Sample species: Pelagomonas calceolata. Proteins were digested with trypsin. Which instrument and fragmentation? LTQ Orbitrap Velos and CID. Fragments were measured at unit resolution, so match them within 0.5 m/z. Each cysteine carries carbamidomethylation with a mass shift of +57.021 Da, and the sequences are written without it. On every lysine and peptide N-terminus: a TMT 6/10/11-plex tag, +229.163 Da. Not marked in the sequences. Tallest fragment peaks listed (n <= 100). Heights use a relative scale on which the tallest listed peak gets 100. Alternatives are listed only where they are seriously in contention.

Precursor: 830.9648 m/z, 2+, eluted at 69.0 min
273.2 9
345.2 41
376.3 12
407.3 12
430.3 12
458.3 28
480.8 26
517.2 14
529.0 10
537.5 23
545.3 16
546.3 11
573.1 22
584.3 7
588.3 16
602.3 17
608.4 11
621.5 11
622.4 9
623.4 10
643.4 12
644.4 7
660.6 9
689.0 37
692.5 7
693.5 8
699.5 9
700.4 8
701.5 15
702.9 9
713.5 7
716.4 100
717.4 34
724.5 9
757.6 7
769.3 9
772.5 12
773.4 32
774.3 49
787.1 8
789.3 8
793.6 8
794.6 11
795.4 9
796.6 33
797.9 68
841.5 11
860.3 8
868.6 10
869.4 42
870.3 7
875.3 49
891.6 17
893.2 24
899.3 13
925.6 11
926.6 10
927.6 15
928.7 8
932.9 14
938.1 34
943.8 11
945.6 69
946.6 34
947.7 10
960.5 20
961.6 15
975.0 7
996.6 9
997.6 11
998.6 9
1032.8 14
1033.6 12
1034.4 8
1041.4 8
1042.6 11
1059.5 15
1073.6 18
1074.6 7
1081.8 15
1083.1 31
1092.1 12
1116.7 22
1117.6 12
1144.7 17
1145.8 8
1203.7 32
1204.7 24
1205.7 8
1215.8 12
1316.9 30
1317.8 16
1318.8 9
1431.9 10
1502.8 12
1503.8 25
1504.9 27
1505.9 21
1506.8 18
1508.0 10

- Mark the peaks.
  * 588.3 = y6
* 701.5 = y7
* 945.6 = y9
* 1059.5 = y10
* 1116.7 = y11
* 1203.7 = y12
* 1316.9 = y13
* 345.2 = b1
* 458.3 = b2
* 545.3 = b3
* 602.3 = b4
* 716.4 = b5
* 960.5 = b7
* 1073.6 = b8
* 1144.7 = b9
* 1215.8 = b10
* 1042.6 = y10-NH3
* 584.3 = b4-H2O
* 430.3 = a2
* 517.2 = y5 or a3
* 717.4 = b5 isotope
* 946.6 = y9 isotope
* 961.6 = b7 isotope
* 1074.6 = b8 isotope
* 1117.6 = y11 isotope
* 1145.8 = b9 isotope
* 1204.7 = y12 isotope
* 1317.8 = y13 isotope

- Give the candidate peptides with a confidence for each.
  DLSGNPFLAALASR 0.99

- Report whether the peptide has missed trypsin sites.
  None.

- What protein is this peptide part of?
  Cilia- and flagella-associated protein 299 (PCAL00307_LOCUS21679, A0A7S4A7E3), residues 84 to 97.

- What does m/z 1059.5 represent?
  The peak at m/z 1059.5 is assigned to y10, which represents the last 10 residues (NPFLAALASR), charge 1+.